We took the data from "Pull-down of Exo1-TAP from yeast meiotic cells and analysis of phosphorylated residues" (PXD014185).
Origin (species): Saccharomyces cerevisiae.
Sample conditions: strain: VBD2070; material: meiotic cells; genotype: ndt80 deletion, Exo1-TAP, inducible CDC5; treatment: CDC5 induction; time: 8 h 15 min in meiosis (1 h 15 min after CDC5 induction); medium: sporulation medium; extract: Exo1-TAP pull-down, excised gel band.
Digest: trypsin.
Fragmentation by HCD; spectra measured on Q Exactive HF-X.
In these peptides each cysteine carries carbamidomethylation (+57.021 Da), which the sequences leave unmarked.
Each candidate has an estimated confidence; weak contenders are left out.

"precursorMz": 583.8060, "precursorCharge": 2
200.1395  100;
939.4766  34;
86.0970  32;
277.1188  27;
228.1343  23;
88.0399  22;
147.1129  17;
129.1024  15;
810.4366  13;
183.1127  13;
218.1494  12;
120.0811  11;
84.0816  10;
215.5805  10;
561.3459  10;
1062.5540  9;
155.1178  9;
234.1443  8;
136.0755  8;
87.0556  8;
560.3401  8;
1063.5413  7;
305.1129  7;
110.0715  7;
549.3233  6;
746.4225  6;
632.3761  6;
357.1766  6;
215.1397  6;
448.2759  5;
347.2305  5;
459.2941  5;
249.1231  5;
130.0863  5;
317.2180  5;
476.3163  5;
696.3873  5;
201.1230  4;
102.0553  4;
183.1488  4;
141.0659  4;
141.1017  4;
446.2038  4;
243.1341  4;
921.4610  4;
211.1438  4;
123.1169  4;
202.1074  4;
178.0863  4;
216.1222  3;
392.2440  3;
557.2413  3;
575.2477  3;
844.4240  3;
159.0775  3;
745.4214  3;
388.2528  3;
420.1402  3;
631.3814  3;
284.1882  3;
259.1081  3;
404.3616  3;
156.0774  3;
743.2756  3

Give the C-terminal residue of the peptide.
Lysine, K.

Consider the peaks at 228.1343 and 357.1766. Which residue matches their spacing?
The interval measures 129.0423 and matches glutamate (E), residue mass 129.0426.

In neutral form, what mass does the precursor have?
It comes to 1165.597 Da, via (m/z − 1.00728) × 2.

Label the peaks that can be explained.
147.1129 -> y1, 234.1443 -> y2, 347.2305 -> y3, 448.2759 -> y4, 549.3233 -> y5, 696.3873 -> y6, 810.4366 -> y7, 939.4766 -> y8, 228.1343 -> b2, 357.1766 -> b3, 129.1024 -> y1-H2O, 130.0863 -> y1-NH3, 921.4610 -> y8-H2O, 87.0556 -> a1, 200.1395 -> a2, 183.1127 -> internal LS-H2O, 201.1230 -> internal LS, 215.1397 -> internal TL, 243.1341 -> internal IE, 249.1231 -> internal FT, 84.0816 -> K-NH3 immonium, 86.0970 -> L/I immonium, 102.0553 -> E immonium, 120.0811 -> F immonium

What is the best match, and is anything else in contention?
- NIENFTTLSK: 0.99

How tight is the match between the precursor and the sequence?
The computed m/z is 583.8062; the error is therefore -0.4 ppm.

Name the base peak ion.
At m/z 200.1395 the ion is a2, which denotes the first 2 residues (NI), charge 1+, minus CO.

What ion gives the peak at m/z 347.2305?
The annotation at m/z 347.2305 is y3, which stands for the last 3 residues (LSK), charge 1+.

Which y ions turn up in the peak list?
y1, y2, y3, y4, y5, y6, y7 and y8.